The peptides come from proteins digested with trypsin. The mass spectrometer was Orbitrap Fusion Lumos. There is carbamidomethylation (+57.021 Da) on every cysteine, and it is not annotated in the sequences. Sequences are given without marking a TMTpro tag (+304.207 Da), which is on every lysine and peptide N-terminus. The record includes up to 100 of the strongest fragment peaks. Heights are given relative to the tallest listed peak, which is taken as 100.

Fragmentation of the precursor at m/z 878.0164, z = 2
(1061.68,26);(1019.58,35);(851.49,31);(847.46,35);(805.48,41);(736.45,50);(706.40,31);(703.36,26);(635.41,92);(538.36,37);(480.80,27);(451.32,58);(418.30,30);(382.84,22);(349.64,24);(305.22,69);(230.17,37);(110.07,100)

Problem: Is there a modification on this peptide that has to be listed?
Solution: No, there is none to report.

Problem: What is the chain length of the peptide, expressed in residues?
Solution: It contains 11 residues.

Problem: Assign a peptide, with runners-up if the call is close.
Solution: LNSSVVDTPSK
Posterior probability: 0.99

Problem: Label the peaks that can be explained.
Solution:
635.41  y3
305.22  tag ion
451.32  y1
736.45  y4
805.48  b5
538.36  y2
1019.58  b7
706.40  b4
851.49  y5
418.30  b1

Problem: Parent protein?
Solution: ubiquitinyl hydrolase 1 (Usp31, E9Q6Y8), residues 951 to 961.

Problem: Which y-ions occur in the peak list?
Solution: y1, y2, y3, y4 and y5.

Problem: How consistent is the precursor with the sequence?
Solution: The calculated value is m/z 878.0108, and the resulting error is +6.3 ppm.